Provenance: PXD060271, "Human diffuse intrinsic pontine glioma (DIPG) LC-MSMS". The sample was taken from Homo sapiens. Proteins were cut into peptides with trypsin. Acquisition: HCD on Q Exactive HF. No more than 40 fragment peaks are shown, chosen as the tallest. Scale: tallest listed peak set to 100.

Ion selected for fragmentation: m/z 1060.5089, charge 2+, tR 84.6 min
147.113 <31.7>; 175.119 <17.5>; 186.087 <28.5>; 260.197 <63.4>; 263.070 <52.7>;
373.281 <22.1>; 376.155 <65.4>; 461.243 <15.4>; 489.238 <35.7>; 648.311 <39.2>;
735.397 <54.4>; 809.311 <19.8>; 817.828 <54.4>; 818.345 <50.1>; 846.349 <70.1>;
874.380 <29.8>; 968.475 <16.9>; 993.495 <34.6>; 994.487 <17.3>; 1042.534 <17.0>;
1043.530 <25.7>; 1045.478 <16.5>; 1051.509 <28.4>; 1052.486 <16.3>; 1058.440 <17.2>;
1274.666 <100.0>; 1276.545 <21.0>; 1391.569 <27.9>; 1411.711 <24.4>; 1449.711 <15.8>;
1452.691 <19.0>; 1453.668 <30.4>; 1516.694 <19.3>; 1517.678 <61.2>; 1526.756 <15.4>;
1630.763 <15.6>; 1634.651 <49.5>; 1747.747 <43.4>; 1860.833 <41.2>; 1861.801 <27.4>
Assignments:
y1 147.11
b2 186.09
y2 260.20
y3 373.28
b14-NH3^2 809.31
b14^2 817.83
b7 846.35
b15^2 874.38
prec-H2O^2 1051.51
b9 1058.44
y11 1274.67
b11 1276.55
b12 1391.57
y12 1411.71
y13 1526.76
b14 1634.65
b15 1747.75
b16 1860.83
Best candidate: GQFNFDHPDAFDNELILK (99%)
Modifications: none
Molecular formula: C97H138N24O30
Share of listed intensity explained: 51%
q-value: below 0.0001
Organism: Homo sapiens